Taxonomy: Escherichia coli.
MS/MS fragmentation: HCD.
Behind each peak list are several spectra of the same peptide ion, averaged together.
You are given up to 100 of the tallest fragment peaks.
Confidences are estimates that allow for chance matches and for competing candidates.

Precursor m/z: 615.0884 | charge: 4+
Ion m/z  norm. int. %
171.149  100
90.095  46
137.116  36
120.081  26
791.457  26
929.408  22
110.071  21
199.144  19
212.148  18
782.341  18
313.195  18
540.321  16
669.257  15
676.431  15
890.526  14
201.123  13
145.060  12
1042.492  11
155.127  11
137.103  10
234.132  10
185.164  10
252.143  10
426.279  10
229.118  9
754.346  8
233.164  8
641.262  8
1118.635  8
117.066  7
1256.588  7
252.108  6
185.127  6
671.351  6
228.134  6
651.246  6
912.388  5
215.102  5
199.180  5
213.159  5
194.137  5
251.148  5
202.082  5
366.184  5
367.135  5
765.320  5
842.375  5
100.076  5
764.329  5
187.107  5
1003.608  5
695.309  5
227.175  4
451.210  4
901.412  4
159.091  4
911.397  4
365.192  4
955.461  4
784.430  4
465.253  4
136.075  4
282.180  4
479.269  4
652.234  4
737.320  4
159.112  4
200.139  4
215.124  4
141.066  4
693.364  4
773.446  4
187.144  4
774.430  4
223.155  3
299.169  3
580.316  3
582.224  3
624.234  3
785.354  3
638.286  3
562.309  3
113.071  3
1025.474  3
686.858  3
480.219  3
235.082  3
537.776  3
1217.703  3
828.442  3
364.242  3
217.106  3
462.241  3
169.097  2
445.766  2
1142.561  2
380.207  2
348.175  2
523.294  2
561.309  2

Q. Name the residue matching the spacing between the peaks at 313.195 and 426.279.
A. It works out to 113.084, which fits leucine or isoleucine (L/I) (residue mass 113.084).

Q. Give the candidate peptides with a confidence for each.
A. VVSGGTDNHLFLVDLVDK(+8)NLTGK(+8)
Confidence in the match: 99%

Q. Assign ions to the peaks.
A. 171.149 a2 | 137.116 y1-18 | 120.081 immonium F | 791.457 y7 | 110.071 immonium H | 199.144 b2 | 212.148 y2 | 313.195 y3 | 540.321 y5 | 676.431 y6 | 890.526 y8 | 155.127 y1 | 426.279 y4 | 1118.635 y10 | 194.137 y2-18 | 202.082 SGG internal | 366.184 DK(+8)N internal | 367.135 DNH internal | 1003.608 y9 | 365.192 NHL internal | 465.253 VDK(+8)N internal | 479.269 DK(+8)NL internal | 773.446 y7-18 | 774.430 y7-17 | 480.219 DNHL internal | 1217.703 y11 | 364.242 K(+8)NL internal | 445.766 y8^2 | 523.294 y5-17

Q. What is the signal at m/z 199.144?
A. The identity of the m/z 199.144 peak is b2: the first 2 residues (VV), charge 1+.

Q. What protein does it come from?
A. Serine hydroxymethyltransferase (glyA, P0A825), residues 309 to 331.

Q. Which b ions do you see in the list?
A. b2.